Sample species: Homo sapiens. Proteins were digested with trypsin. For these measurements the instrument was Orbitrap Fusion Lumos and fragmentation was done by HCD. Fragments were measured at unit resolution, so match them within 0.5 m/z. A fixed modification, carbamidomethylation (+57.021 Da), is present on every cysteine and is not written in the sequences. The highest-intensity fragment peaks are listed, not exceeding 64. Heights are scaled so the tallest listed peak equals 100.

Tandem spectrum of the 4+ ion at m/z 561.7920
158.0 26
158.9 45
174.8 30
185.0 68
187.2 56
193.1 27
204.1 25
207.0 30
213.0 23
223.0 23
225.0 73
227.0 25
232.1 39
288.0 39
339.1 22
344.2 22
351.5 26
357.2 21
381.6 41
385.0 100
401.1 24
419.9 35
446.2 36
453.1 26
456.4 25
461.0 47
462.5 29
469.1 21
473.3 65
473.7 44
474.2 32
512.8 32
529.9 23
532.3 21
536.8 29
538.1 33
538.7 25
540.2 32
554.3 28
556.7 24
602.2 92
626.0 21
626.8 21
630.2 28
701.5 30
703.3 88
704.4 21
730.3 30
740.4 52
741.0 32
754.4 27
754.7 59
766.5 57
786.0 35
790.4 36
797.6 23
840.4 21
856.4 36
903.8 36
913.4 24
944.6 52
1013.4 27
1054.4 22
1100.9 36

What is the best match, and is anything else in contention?
1) SAEEGRLLAESADLVTELQGR: very strong, 99%

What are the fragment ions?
{"232.1": "y2", "473.3": "y4", "602.2": "y5", "703.3": "y6", "158.9": "b2", "288.0": "b3", "630.2": "b6", "856.4": "b8", "158.0": "y1-NH3", "1013.4": "y9-NH3", "704.4": "y6 iso1"}